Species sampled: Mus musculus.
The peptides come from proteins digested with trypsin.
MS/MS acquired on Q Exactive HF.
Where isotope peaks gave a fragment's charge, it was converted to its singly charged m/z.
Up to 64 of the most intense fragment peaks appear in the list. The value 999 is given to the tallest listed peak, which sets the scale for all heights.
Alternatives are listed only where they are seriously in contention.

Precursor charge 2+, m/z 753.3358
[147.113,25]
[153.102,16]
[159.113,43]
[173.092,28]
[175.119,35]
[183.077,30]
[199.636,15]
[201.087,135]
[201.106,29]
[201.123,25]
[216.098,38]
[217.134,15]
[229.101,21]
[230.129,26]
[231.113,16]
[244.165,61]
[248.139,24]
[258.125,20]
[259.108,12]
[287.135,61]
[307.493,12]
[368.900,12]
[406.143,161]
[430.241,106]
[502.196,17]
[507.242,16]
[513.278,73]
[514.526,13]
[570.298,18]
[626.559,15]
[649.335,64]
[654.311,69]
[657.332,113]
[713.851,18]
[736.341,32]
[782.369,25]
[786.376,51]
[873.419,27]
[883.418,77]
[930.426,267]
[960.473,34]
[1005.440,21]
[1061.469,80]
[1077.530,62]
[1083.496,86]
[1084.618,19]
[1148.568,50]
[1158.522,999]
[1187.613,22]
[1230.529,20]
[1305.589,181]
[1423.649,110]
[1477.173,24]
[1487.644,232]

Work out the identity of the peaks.
  175.119 y1 +R
  513.278 y5
  570.298 y6 +G
  657.332 y7 +S
  786.376 y8 +E
  930.426 y10 +GS
  1061.469 y11 +M
  1158.522 y12 +P
  1305.589 y13 +F
  201.087 b2 +EA
  183.077 b2-18
  173.092 a2
  201.106 internal-PM-28
  229.101 internal-PM
  502.196 internal-PMGSE

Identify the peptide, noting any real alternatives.
EAFPMGSESGPPSGR (confidence 99%)

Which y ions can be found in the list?
y1, y5, y6, y7, y8, y10, y11, y12 and y13.

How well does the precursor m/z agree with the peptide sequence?
Using the theoretical m/z of 753.3381, one obtains an error of -3.0 ppm.

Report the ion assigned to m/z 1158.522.
You are looking at y12 at m/z 1158.522, which corresponds to the last 12 residues (PMGSESGPPSGR), charge 1+.

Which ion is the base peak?
m/z 1158.522 is assigned as y12, that is, the last 12 residues (PMGSESGPPSGR), charge 1+.